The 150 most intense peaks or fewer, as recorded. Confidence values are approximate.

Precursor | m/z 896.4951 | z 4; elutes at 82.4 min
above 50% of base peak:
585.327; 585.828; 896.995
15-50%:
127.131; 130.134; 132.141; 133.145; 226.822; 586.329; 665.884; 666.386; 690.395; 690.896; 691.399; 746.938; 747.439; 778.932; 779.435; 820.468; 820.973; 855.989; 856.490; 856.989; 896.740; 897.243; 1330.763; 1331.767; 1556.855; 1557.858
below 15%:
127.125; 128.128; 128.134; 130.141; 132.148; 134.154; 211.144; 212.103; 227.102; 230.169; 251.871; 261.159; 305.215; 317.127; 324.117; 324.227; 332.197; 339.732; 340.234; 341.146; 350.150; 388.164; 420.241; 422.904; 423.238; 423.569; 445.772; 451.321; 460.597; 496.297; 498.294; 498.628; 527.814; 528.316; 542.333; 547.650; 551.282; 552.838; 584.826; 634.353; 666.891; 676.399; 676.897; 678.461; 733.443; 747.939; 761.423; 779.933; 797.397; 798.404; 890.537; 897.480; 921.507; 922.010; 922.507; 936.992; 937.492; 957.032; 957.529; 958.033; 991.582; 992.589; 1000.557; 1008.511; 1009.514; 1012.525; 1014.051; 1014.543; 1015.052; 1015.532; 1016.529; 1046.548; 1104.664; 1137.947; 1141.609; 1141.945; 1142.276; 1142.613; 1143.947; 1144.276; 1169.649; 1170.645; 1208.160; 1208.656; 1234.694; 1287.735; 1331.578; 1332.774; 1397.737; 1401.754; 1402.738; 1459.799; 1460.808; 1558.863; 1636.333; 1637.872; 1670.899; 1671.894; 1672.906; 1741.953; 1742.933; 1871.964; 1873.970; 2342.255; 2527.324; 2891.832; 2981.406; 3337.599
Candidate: (tmtpro)-DMAK(tmtpro)DPIIFAMANPEPEITPDK(tmtpro)AR 99%
Elemental formula: C141[13C]21H263N33[15N]6O46S2; Monoisotopic mass: 3581.9407 Da; Error: +2.9 ppm; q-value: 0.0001; Precursor neutral mass: 3581.951 Da; Stretches of unproven order: A3-K4, P6-I7, P16-E17, P20-D21, K22-R24
Peak annotations:
| m/z | ion |
|---|---|
| 678.461 | y3 +K(tmtpro)AR |
| 339.732 | y3²⁺ |
| 226.822 | y3³⁺ |
| 890.537 | y5 +PD |
| 445.772 | y5²⁺ |
| 991.582 | y6 +T |
| 496.297 | y6²⁺ |
| 1104.664 | y7 +I |
| 552.838 | y7²⁺ |
| 1330.763 | y9 +PE |
| 665.884 | y9²⁺ |
| 1459.799 | y10 +E |
| 1556.855 | y11 +P |
| 778.932 | y11²⁺ |
| 1670.899 | y12 +N |
| 936.992 | y14²⁺ +MA |
| 420.241 | b1 +(tmtpro)-D |
| 551.282 | b2 +M |
| 527.814 | b4²⁺ +AK(tmtpro) |
| 1169.649 | b5 +D |
| 585.327 | b5²⁺ |
| 690.395 | b7²⁺ +PI |
| 746.938 | b8²⁺ +I |
| 820.468 | b9²⁺ +F |
| 855.989 | b10²⁺ +A |
| 921.507 | b11²⁺ +M |
| 957.032 | b12²⁺ +A |
| 1014.051 | b13²⁺ +N |
| 211.144 | internal PI |
| 212.103 | internal NP |
| 227.102 | internal PE |
| 261.159 | internal IF |
| 317.127 | internal MAN |
| 324.227 | internal PII |
| 332.197 | internal IFA |
| 341.146 | internal NPE |
| 350.150 | internal FAM |
| 388.164 | internal AMAN |
| 542.333 | internal PIIFA |
| 305.215 | tag ion |
| 127.125 | reporter |
| 127.131 | reporter |
| 128.128 | reporter |
| 128.134 | reporter |
| 130.134 | reporter |
| 130.141 | reporter |
| 132.141 | reporter |
| 132.148 | reporter |
| 133.145 | reporter |
| 134.154 | reporter |
| 340.234 | y3²⁺+i |
| 528.316 | b4²⁺+i |
| 585.828 | b5²⁺+i |
| 586.329 | b5²⁺+2i |
| 666.386 | y9²⁺+i |
| 666.891 | y9²⁺+2i |
| 690.896 | b7²⁺+i |
| 691.399 | b7²⁺+2i |
| 747.439 | b8²⁺+i |
| 747.939 | b8²⁺+2i |
| 779.435 | y11²⁺+i |
| 779.933 | y11²⁺+2i |
| 820.973 | b9²⁺+i |
| 856.490 | b10²⁺+i |
| 856.989 | b10²⁺+2i |
| 922.010 | b11²⁺+i |
| 922.507 | b11²⁺+2i |
| 937.492 | y14²⁺+i |
| 957.529 | b12²⁺+i |
| 958.033 | b12²⁺+2i |
| 992.589 | y6+i |
| 1170.645 | b5+i |
| 1331.767 | y9+i |
| 1332.774 | y9+2i |
| 1557.858 | y11+i |
| 1558.863 | y11+2i |
| 1671.894 | y12+i |
| 1672.906 | y12+2i |

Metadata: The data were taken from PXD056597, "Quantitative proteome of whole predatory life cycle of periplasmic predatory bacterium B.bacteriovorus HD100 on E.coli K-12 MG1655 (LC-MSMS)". Sample from Bdellovibrio bacteriovorus HD100. Conditions of this sample: strain: HD100 and K-12 MG1655; material: cell pellet; genotype: wild type; medium: Ca/HEPES buffer. Digested with trypsin. Recorded on Orbitrap Fusion Lumos.